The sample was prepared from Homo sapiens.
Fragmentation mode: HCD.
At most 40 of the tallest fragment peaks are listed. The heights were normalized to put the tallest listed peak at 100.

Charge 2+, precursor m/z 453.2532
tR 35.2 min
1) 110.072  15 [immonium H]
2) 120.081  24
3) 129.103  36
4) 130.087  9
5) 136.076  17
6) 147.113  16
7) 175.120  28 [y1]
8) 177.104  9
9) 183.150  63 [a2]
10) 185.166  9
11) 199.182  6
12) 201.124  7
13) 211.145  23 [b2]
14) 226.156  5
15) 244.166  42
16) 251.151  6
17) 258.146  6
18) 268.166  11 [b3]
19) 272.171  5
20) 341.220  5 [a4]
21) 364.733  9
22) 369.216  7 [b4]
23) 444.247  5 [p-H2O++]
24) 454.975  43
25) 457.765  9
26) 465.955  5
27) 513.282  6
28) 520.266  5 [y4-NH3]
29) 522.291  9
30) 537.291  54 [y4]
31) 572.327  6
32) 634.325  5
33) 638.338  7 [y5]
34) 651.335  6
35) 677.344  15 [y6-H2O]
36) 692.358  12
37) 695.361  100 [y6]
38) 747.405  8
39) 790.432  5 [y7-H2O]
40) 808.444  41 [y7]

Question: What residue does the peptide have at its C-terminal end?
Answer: R = arginine.

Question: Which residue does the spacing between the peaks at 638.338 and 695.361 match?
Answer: The gap is 57.023, which matches glycine (G), residue mass 57.021.

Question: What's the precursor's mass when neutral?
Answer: 904.492 Da, found by subtracting 1.00728 from the m/z and multiplying the difference by 2.

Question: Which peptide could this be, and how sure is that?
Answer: PLGTPHQR
Conf.: secure
Runners-up: none in contention

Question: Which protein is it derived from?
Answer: Stabilizer of axonemal microtubules 5 (SAXO5, Q8NA69), residues 476 to 483.